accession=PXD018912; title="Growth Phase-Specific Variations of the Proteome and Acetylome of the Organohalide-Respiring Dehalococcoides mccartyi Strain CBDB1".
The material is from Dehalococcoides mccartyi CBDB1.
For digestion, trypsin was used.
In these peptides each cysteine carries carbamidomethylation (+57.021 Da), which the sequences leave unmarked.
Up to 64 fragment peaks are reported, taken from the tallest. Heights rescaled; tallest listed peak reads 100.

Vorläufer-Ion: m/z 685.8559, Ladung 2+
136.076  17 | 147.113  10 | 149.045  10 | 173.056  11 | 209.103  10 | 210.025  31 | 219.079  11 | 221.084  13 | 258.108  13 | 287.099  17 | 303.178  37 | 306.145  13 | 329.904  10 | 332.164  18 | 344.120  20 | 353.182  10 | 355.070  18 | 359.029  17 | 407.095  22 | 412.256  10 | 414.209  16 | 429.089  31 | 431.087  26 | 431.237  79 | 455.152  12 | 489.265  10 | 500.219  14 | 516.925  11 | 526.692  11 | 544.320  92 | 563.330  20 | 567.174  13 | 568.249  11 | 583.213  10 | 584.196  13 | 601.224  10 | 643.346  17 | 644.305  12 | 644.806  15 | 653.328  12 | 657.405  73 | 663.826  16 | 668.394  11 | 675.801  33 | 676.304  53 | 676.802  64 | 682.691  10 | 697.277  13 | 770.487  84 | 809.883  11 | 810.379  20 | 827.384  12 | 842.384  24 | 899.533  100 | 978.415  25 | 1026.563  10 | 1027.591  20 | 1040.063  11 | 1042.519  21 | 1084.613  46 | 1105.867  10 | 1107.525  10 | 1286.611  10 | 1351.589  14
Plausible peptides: {"DGNGQELLIQGAR": "99%"}
Protein: UvrABC system protein A (uvrA, A0A916P3U0)
Location: 608-620
Organism: Dehalococcoides mccartyi
Peak annotations:
173.06 b2
258.11 QE internal
287.10 b3
303.18 y3
344.12 b4
412.26 LIQG internal
414.21 y4-NH3
431.24 y4
455.15 b5-NH3
544.32 y5
583.21 b6-H2O
584.20 b6-NH3
601.22 b6
657.41 y6
697.28 b7-NH3
770.49 y7
827.38 b8
899.53 y8
1027.59 y9
1084.61 y10